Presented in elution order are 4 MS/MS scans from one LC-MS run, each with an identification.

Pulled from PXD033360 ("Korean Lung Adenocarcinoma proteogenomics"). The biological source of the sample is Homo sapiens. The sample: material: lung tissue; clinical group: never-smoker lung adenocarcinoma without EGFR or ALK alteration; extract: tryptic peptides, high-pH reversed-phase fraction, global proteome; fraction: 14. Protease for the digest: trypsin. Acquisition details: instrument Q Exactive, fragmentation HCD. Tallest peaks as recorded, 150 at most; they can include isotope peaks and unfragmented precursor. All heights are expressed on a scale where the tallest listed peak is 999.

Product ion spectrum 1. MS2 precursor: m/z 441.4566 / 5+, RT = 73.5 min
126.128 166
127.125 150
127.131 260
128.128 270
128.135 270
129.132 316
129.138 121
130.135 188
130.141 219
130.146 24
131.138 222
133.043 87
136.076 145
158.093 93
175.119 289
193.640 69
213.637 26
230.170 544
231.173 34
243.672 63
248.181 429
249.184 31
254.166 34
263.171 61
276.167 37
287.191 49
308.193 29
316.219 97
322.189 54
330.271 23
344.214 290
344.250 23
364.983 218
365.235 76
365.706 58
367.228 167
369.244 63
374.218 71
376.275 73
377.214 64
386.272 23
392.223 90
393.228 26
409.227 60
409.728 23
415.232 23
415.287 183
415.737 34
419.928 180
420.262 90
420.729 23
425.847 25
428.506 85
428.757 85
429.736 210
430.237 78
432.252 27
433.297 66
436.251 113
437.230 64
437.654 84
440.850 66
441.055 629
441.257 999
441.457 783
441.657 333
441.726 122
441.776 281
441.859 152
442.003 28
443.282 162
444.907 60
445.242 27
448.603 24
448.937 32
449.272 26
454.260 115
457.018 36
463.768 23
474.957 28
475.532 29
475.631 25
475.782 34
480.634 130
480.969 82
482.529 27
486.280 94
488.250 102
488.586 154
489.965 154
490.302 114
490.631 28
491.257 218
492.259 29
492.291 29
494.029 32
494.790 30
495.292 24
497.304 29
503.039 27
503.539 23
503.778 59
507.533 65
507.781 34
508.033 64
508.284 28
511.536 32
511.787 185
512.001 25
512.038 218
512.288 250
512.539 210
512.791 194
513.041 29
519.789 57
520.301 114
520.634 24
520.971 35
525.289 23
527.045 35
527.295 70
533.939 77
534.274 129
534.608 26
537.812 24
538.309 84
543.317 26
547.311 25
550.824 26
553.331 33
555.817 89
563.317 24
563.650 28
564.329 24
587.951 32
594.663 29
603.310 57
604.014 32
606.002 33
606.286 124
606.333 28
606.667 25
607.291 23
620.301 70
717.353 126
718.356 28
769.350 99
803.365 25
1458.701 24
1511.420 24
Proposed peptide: [TMT6plex]-RQESQLRK[TMT6plex]PENTTR via the M+2 peak
Assignment confidence: confident
Close rivals: n/a
Mods: a TMT 6/10/11-plex tag on the N-terminus and a TMT 6/10/11-plex tag on K8
Source protein: CKLF-like MARVEL transmembrane domain-containing protein 6 (CMTM6, Q9NX76)
Interpreted peaks: 126.13 reporter, 127.13 reporter, 127.13 reporter, 128.13 reporter, 128.14 reporter, 129.13 reporter, 129.14 reporter, 130.14 reporter, 130.14 reporter, 130.15 reporter, 131.14 reporter, 158.09 y1-NH3, 175.12 y1, 193.64 b1++, 230.17 intact tag, 231.17 intact tag 13C, 276.17 y2, 322.19 b3++, 365.71 b4++, 377.21 y3, 386.27 b1, 420.73 b5-H2O++, 429.74 b5++, 430.24 b5++ 13C, 437.65 precursor-NH3^5, 441.06 precursor^5, 441.26 precursor^5 13C, 441.46 precursor^5 13C2, 441.66 precursor^5 13C3, 448.60 y9+++, 448.94 y9+++ 13C, 449.27 y9+++ 13C2, 486.28 b6++, 491.26 y4, 492.26 y4 13C, 497.30 b2-NH3, 520.30 y11+++, 520.63 y11+++ 13C, 520.97 y11+++ 13C2, 537.81 y7++, 538.31 y7++ 13C, 555.82 b7-NH3++, 563.32 y12+++, 563.65 y12+++ 13C, 564.33 b7++, 606.00 y13+++, 606.33 y13+++ 13C, 606.67 y13+++ 13C2, 620.30 y5, 717.35 y6, 718.36 y6 13C

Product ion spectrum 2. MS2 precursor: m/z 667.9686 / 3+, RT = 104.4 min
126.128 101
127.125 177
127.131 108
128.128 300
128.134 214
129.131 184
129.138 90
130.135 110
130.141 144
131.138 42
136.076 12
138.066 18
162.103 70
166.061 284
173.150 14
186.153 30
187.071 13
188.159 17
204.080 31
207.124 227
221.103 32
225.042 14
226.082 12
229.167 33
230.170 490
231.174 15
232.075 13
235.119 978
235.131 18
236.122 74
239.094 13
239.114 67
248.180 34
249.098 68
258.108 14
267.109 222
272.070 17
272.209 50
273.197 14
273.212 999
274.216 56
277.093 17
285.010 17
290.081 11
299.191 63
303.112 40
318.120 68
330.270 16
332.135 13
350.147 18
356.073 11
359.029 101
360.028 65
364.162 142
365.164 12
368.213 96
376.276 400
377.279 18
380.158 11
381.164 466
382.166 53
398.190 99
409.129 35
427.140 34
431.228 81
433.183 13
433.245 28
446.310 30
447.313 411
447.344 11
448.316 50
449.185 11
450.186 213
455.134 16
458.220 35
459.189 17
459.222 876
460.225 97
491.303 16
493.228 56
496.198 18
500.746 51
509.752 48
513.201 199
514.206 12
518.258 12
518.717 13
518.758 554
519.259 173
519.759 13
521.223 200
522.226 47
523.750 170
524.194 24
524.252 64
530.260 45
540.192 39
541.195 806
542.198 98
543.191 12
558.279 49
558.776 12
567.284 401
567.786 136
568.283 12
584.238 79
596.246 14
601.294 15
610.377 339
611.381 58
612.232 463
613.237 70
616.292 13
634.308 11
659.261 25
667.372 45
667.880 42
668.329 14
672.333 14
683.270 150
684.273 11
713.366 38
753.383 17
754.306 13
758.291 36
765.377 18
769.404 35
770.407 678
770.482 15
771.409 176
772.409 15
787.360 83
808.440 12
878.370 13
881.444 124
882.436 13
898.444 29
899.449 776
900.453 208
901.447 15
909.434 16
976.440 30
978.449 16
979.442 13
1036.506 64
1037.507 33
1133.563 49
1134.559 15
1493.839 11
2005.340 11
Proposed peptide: [TMT6plex]-C[Trioxidation]C[Carbamidomethyl]AAADPHEC[Carbamidomethyl]YAK[TMT6plex]
Assignment confidence: fairly confident
Close rivals: n/a
Mods: a TMT 6/10/11-plex tag on the N-terminus, trioxidation on C1, carbamidomethylation on C2, carbamidomethylation on C10 and a TMT 6/10/11-plex tag on K13
Source protein: Albumin (ALB, P02768)
Interpreted peaks: 126.13 reporter, 127.13 reporter, 127.13 reporter, 128.13 reporter, 128.13 reporter, 129.13 reporter, 129.14 reporter, 130.14 reporter, 130.14 reporter, 131.14 reporter, 136.08 imm Y, 187.07 int. AD, 204.08 int. C[Carbamidomethyl]A-CO, 207.12 int. PH-CO, 230.17 intact tag, 231.17 intact tag 13C, 232.08 int. C[Carbamidomethyl]A, 235.12 int. PH, 236.12 int. PH 13C, 239.11 int. HE-CO, 249.10 int. HE-H2O, 258.11 int. AAD, 267.11 int. HE, 272.07 int. EC[Carbamidomethyl]-H2O, 290.08 int. EC[Carbamidomethyl], 303.11 int. C[Carbamidomethyl]AA, 350.15 int. DPH, 364.16 int. PHE, 365.16 int. PHE 13C, 376.28 y1, 377.28 y1 13C, 381.16 b1, 382.17 b1 13C, 409.13 int. HEC[Carbamidomethyl]-H2O, 427.14 int. HEC[Carbamidomethyl], 447.31 y2, 448.32 y2 13C, 509.75 y6-H2O++, 513.20 a2, 514.21 a2 13C, 518.76 y6++, 519.26 y6++ 13C, 519.76 y6++ 13C2, 524.19 int. PHEC[Carbamidomethyl], 541.20 b2, 542.20 b2 13C, 558.28 y7-H2O++, 558.78 y7-H2O++ 13C, 567.28 y7++, 567.79 y7++ 13C, 568.28 y7++ 13C2, 584.24 a3, 610.38 y3, 611.38 y3 13C, 612.23 b3, 613.24 b3 13C, 683.27 b4, 684.27 b4 13C, 753.38 y4-NH3, 754.31 b5, 758.29 int. PHEC[Carbamidomethyl]YA, 770.41 y4, 771.41 y4 13C, 772.41 y4 13C2, 881.44 y5-H2O, 899.45 y5, 900.45 y5 13C, 1036.51 y6, 1037.51 y6 13C, 1133.56 y7, 1134.56 y7 13C

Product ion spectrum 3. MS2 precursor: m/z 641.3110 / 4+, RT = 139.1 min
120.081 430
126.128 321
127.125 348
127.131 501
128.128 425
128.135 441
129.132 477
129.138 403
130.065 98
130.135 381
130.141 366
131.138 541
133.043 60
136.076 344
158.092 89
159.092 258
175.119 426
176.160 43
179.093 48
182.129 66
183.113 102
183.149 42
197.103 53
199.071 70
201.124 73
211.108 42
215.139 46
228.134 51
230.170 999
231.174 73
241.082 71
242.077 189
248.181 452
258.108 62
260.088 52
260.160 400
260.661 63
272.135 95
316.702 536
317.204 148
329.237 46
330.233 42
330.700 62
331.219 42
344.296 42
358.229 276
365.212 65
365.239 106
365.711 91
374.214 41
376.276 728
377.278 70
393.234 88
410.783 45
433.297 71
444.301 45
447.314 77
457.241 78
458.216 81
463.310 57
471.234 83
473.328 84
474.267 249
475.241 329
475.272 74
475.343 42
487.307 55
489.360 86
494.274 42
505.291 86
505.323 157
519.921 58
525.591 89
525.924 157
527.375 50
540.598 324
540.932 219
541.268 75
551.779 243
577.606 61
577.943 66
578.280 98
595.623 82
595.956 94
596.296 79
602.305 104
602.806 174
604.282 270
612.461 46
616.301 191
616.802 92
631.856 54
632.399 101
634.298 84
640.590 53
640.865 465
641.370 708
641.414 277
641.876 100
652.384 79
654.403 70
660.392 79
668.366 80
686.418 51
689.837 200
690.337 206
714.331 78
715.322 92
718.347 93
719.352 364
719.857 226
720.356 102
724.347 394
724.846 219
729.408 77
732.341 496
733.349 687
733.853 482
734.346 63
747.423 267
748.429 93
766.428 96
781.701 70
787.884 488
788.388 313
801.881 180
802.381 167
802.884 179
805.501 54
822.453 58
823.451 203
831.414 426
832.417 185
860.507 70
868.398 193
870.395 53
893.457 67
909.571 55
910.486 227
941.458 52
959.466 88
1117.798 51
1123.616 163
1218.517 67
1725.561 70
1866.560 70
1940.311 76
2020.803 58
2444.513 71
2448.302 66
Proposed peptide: [TMT6plex]-QFYYRDEFSHQVQEWNR via the M+1 peak
Assignment confidence: confident
Close rivals: n/a
Mods: a TMT 6/10/11-plex tag on the N-terminus
Source protein: Transcription elongation factor SPT6 (SUPT6H, Q7KZ85)
Interpreted peaks: 120.08 imm F, 126.13 reporter, 127.13 reporter, 127.13 reporter, 128.13 reporter, 128.14 reporter, 129.13 reporter, 129.14 reporter, 130.14 reporter, 130.14 reporter, 131.14 reporter, 136.08 imm Y, 158.09 y1-NH3, 159.09 imm W, 175.12 y1, 230.17 intact tag, 231.17 intact tag 13C, 272.14 y2-NH3, 330.23 a1, 358.23 b1, 458.22 y3-NH3, 471.23 y7-H2O++, 475.24 y3, 505.29 b2, 551.78 b6++, 577.61 b11+++, 577.94 b11+++ 13C, 578.28 b11+++ 13C2, 604.28 y4, 616.30 b7++, 616.80 b7++ 13C, 668.37 b3, 689.84 b8++, 690.34 b8++ 13C, 714.33 y5-H2O, 715.32 y5-NH3, 724.35 b9-H2O++, 724.85 b9-H2O++ 13C, 732.34 y5, 733.35 b9++, 733.85 b9++ 13C, 801.88 b10++, 802.38 b10++ 13C, 802.88 b10++ 13C2, 941.46 y7-H2O, 959.47 y7

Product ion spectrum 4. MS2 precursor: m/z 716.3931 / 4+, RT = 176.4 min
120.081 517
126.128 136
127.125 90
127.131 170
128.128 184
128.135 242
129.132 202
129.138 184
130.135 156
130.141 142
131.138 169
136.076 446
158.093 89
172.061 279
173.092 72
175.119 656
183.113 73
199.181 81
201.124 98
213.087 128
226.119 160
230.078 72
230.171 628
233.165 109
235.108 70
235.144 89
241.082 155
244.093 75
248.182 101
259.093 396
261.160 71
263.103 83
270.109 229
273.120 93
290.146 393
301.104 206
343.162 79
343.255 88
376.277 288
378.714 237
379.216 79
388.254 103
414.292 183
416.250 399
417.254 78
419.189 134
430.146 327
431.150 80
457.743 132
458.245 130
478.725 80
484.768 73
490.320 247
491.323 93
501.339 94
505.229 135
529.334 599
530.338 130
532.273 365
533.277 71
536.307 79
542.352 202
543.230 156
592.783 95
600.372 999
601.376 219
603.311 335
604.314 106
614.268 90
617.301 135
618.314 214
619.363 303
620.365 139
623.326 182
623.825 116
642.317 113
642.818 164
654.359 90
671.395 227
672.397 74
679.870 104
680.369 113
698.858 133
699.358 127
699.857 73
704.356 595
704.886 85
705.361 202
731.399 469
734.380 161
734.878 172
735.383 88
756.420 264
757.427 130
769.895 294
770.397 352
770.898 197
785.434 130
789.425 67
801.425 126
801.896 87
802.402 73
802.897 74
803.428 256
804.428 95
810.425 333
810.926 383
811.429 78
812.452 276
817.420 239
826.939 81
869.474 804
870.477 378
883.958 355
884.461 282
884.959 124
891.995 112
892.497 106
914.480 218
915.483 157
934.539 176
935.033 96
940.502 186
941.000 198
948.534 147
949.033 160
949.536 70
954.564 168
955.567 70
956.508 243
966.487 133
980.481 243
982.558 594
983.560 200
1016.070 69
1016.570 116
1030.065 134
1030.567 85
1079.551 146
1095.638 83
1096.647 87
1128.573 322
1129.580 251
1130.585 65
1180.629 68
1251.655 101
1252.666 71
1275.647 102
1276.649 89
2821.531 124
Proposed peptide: [TMT6plex]-WLAPDGLIFPDRATLYVTAIEDR via the M+1 peak
Assignment confidence: confident
Close rivals: n/a
Mods: a TMT 6/10/11-plex tag on the N-terminus
Source protein: Protein arginine N-methyltransferase 1 (PRMT1, Q99873)
Interpreted peaks: 120.08 imm F, 126.13 reporter, 127.13 reporter, 127.13 reporter, 128.13 reporter, 128.14 reporter, 129.13 reporter, 129.14 reporter, 130.14 reporter, 130.14 reporter, 131.14 reporter, 136.08 imm Y, 158.09 y1-NH3, 173.09 int. AT, 175.12 y1, 183.11 int. VT-H2O, 201.12 int. VT, 213.09 int. PD, 230.17 intact tag, 233.17 int. IF-CO, 261.16 int. IF, 270.11 int. PDG, 273.12 y2-NH3, 290.15 y2, 388.25 a1, 416.25 b1, 417.25 b1 13C, 419.19 y3, 501.34 a2, 529.33 b2, 530.34 b2 13C, 532.27 y4, 533.28 y4 13C, 600.37 b3, 601.38 b3 13C, 603.31 y5, 604.31 y5 13C, 654.36 int. PDRATL, 704.36 y6, 705.36 y6 13C, 801.43 y14-H2O++, 803.43 y7, 804.43 y7 13C, 810.43 y14++, 810.93 y14++ 13C, 811.43 y14++ 13C2, 812.45 b5, 869.47 b6, 870.48 b6 13C, 883.96 y15++, 884.46 y15++ 13C, 884.96 y15++ 13C2, 892.00 b14++, 892.50 b14++ 13C, 940.50 y16++, 941.00 y16++ 13C, 948.53 b15++, 949.03 b15++ 13C, 949.54 b15++ 13C2, 954.56 a7, 955.57 a7 13C, 966.49 y8, 982.56 b7, 983.56 b7 13C, 1030.07 b16++, 1030.57 b16++ 13C, 1095.64 b8, 1096.65 b8 13C, 1180.63 y10, 1251.66 y11, 1252.67 y11 13C